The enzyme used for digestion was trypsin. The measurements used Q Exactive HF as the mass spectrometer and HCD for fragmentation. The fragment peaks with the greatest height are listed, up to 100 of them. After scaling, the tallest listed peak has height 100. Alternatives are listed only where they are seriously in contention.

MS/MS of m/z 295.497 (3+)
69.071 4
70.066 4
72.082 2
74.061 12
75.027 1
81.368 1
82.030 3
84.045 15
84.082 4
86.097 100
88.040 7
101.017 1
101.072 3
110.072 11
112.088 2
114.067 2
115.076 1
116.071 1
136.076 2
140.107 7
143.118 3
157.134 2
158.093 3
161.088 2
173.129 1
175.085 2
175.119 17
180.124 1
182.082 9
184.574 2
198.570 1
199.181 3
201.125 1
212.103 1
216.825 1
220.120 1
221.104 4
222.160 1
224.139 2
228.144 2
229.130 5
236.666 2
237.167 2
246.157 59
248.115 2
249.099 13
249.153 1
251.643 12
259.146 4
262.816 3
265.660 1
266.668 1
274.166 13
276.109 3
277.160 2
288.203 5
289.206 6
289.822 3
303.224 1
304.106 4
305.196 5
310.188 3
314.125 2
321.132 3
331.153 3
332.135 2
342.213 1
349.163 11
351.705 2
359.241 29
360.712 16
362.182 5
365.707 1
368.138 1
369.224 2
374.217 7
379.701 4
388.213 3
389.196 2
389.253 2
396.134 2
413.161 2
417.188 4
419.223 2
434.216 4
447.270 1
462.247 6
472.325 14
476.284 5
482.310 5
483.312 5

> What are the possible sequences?
M(+15.99)QHLIAR
Probability: 99%

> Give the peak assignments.
mz,ion
175.119,y_1
246.157,y_2
359.241,y_3
180.124,y_3²⁺
472.325,y_4
236.666,y_4²⁺
305.196,y_5²⁺
369.224,y_6²⁺
413.161,b_3
158.093,y_1-NH3
228.144,y_2-H2O
229.130,y_2-NH3
342.213,y_3-NH3
360.712,y_6-NH3²⁺
212.103,b_2-CH4SO
349.163,b_3-CH4SO
396.134,b_3-NH3
198.570,b_3-NH3²⁺
462.247,b_4-CH4SO
274.166,parent-CH4SO³⁺
289.822,parent-NH3³⁺
84.045,imm. Q-NH3
86.097,imm. L/I
101.072,imm. Q
110.072,imm. H
112.088,imm. R-NH3

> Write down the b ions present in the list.
b3.

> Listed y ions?
y1, y2, y3, y4, y5 and y6.

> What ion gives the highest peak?
m/z 86.097 is identified as imm. L/I, representing the immonium ion of leucine or isoleucine.